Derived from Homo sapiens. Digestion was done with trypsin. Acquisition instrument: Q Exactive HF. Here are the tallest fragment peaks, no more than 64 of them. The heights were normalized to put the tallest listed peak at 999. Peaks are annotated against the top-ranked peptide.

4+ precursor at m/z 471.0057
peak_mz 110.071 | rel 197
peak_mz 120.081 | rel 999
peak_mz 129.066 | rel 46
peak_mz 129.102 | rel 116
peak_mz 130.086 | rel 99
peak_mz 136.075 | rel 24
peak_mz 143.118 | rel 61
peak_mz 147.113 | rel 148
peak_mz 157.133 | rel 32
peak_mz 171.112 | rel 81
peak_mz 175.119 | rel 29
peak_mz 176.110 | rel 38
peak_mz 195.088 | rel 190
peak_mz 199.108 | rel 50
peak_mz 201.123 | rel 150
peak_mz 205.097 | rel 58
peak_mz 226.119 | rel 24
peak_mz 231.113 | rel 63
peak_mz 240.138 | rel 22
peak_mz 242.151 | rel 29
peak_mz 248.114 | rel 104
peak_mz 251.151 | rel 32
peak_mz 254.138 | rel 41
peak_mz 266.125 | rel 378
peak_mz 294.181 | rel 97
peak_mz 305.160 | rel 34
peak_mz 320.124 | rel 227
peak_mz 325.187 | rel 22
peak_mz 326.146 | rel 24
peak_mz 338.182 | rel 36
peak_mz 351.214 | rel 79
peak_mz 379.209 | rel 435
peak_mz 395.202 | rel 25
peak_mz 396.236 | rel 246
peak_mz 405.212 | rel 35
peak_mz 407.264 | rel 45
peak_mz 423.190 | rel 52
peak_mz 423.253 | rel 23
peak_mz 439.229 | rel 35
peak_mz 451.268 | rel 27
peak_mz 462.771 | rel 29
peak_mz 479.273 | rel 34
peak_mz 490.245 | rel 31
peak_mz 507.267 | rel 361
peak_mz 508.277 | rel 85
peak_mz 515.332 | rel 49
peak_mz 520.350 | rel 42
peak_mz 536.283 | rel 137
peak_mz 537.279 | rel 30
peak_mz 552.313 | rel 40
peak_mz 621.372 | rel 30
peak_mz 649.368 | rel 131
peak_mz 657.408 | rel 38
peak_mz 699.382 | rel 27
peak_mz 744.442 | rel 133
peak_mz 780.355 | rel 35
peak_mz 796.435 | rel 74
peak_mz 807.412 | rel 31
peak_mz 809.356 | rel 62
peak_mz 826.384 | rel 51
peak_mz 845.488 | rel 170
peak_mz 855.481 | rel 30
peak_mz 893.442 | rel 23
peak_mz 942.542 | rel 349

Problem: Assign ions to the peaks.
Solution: 147.113 -> y1 +K, 294.181 -> y2 +F, 407.264 -> y3 +L, 520.350 -> y4 +L, 657.408 -> y5 +H, 744.442 -> y6 +S, 845.488 -> y7 +T, 942.542 -> y8 +P, 195.088 -> b2 +HG, 266.125 -> b3 +A, 379.209 -> b4 +L, 507.267 -> b5 +Q, 254.138 -> b5²⁺, 826.384 -> b8 +FGD, 129.102 -> y1-H2O, 130.086 -> y1-NH3, 462.771 -> y8-H2O²⁺, 248.114 -> b3-H2O, 490.245 -> b5-NH3, 809.356 -> b8-NH3, 351.214 -> a4, 479.273 -> a5, 129.066 -> internal GA, 171.112 -> internal PT-CO, 199.108 -> internal PT, 205.097 -> internal FG, 242.151 -> internal LQ, 251.151 -> internal HL, 320.124 -> internal FGD, 326.146 -> internal TSH, 338.182 -> internal SHL, 439.229 -> internal TSHL, 451.268 -> internal SHLL, 536.283 -> internal PTSHL, 649.368 -> internal PTSHLL, 110.071 -> imm. H, 120.081 -> imm. F

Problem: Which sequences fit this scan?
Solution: HGALQFGDIPTSHLLFK [near certain]

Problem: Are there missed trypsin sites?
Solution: No.